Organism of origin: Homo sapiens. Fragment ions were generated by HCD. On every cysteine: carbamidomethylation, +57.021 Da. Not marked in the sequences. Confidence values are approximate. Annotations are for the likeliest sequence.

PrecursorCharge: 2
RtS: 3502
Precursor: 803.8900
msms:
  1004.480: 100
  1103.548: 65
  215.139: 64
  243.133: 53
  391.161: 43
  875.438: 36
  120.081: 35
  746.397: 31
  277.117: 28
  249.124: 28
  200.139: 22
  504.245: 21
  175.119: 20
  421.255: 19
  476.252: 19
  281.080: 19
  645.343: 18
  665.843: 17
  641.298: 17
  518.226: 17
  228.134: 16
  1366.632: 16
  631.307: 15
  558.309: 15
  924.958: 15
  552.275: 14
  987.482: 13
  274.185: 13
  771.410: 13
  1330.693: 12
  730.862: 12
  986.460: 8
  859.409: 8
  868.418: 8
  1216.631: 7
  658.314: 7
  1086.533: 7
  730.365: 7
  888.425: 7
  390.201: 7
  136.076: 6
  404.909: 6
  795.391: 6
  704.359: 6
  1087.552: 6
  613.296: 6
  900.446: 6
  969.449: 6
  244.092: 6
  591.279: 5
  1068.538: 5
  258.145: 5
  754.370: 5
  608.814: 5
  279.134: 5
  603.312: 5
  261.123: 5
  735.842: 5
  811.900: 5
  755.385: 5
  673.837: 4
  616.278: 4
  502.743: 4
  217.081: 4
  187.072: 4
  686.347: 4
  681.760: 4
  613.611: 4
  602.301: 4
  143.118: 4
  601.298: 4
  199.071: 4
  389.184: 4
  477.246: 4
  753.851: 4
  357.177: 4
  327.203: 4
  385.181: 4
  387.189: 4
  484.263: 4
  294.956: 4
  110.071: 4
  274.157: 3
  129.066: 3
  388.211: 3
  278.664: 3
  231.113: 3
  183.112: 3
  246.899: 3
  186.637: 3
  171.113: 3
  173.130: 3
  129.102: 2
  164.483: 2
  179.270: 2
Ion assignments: 110.071 (immonium H); 120.081 (immonium F); 175.119 (y1); 200.139 (int. NL-CO); 228.134 (int. NL); 244.092 (int. EN); 249.124 (a2); 274.185 (y2); 277.117 (b2); 327.203 (int. NLV); 357.177 (int. ENL); 391.161 (b3); 421.255 (y3); 476.252 (a4); 502.743 (y8^2); 504.245 (b4); 552.275 (y9^2); 558.309 (y4); 603.312 (b5); 608.814 (y10^2); 645.343 (y5); 665.843 (y11^2); 730.365 (y12^2); 730.862 (y12^2+i); 746.397 (y6); 795.391 (parent-NH3^2); 875.438 (y7); 986.460 (y8-H2O); 1004.480 (y8); 1086.533 (y9-NH3); 1103.548 (y9); 1216.631 (y10); 1330.693 (y11)
Proposed peptides:
* FENLVEETSHFVR - 90%
Mods: none; Calculated mass: 1605.7787 Da; Error: -8.3 ppm; Bonds covered: 12 of 12; Protein match: Glypican-6 (GPC6, Q9Y625); Position in protein: 83-95; Species: Homo sapiens; Residues the ladder does not order: none